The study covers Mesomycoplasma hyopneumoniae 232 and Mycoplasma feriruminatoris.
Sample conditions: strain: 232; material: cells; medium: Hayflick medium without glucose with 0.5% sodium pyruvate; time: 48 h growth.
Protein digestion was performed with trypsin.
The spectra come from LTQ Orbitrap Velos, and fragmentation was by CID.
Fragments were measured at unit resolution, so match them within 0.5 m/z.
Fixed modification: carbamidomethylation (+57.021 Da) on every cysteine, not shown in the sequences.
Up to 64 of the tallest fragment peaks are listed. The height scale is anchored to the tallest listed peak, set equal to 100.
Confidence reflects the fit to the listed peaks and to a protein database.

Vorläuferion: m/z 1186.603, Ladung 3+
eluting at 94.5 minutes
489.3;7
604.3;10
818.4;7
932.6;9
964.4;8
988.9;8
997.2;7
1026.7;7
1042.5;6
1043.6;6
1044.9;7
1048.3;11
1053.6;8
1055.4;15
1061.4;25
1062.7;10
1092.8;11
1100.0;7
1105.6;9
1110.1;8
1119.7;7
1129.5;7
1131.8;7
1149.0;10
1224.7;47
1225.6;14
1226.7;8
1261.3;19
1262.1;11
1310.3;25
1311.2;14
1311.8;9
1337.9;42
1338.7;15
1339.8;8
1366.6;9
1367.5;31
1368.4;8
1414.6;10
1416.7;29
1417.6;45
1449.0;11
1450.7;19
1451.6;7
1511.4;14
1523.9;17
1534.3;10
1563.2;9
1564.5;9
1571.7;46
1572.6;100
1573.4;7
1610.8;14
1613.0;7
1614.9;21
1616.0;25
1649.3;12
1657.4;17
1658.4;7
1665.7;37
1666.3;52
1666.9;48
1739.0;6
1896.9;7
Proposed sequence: ILTSPNVVIVFHQPNCGACILYENTIDEVNK 99%
Calculated monoisotopic mass: 3556.7694 Da | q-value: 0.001 | From protein: Thioredoxin (trxA, Q600Q8)
Peak identities: y4 at 489.3 | y5 at 604.3 | y7 at 818.4 | y8 at 932.6 | y9 at 1061.4 | y19²⁺ at 1119.7 | y10 at 1224.7 | y10 13C at 1225.6 | y11 at 1337.9 | y11 13C at 1338.7 | y23²⁺ at 1367.5 | y24²⁺ at 1417.6 | b13 at 1449.0 | y12 at 1450.7 | y12 13C at 1451.6 | y26²⁺ at 1523.9 | y27²⁺ at 1572.6 | y13 at 1610.8 | y28²⁺ at 1616.0 | b29²⁺ at 1649.3 | y29-H2O²⁺ at 1657.4 | y29²⁺ at 1666.3 | y15 at 1739.0